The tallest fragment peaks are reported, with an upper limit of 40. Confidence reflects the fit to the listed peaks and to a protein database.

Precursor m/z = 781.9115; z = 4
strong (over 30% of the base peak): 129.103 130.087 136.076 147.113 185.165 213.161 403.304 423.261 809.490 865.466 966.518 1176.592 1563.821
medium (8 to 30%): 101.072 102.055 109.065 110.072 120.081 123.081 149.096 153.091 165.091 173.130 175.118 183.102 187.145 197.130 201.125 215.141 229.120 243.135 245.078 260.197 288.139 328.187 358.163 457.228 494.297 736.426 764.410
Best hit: VLDELTLTKADLEM(ox)QIESLTEELAYLK (high)
PTMs: oxidation on M14; Precursor error: +0.6 ppm; Share of listed intensity explained: 49%; Observed mass: 3123.617 Da; Residues whose order the peaks leave open: V1-L2, L5-L19, E22-L23
Assigned peaks:
* 147.11 = y1
* 260.20 = y2
* 423.26 = y3
* 494.30 = y4
* 736.43 = y6
* 865.47 = y7
* 966.52 = y8
* 213.16 = b2
* 328.19 = b3
* 457.23 = b4
* 129.10 = y1-18
* 130.09 = y1-17
* 185.17 = a2
* 358.16 = int. LDE
* 101.07 = Imm-Q
* 102.06 = Imm-E
* 136.08 = Imm-Y

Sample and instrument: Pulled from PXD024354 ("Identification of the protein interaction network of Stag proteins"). Sample from Homo sapiens. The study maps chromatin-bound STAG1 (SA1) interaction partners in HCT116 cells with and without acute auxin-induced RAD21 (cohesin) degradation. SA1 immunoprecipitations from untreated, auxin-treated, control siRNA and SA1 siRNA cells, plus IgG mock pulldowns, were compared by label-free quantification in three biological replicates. The sample: strain: HCT116 RAD21-mAID-mClover OsTIR1; material: chromatin-bound protein immunoprecipitate. Proteolysis was carried out with trypsin. The measurements were made on Q Exactive. Fragments with a clear isotope pattern were recalculated as singly charged ions.